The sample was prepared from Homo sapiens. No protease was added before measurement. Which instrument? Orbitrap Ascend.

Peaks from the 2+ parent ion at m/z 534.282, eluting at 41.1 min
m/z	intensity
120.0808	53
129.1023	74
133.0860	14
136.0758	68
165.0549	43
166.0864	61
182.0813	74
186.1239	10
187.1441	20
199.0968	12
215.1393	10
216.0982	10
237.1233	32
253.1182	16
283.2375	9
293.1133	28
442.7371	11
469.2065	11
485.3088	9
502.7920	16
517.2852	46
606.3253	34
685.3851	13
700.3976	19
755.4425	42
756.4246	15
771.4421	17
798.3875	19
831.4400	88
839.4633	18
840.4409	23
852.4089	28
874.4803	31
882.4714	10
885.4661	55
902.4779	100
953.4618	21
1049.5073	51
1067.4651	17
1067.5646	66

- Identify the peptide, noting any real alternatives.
  KKVETNMAF (confidence 99%)

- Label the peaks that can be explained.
  - 902.4779: b8
- 831.4400: b7
- 166.0864: y1
- 120.0808: imm F
- 237.1233: y2
- 874.4803: a8
- 700.3976: b6
- 442.7371: b8-H2O^2+
- 485.3088: b4

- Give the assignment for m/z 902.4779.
  At m/z 902.4779: b8, corresponding to the first 8 residues (KKVETNMA), charge 1+.

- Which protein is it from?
  Plasma protease C1 inhibitor (SERPING1, P05155), residues 161 to 169.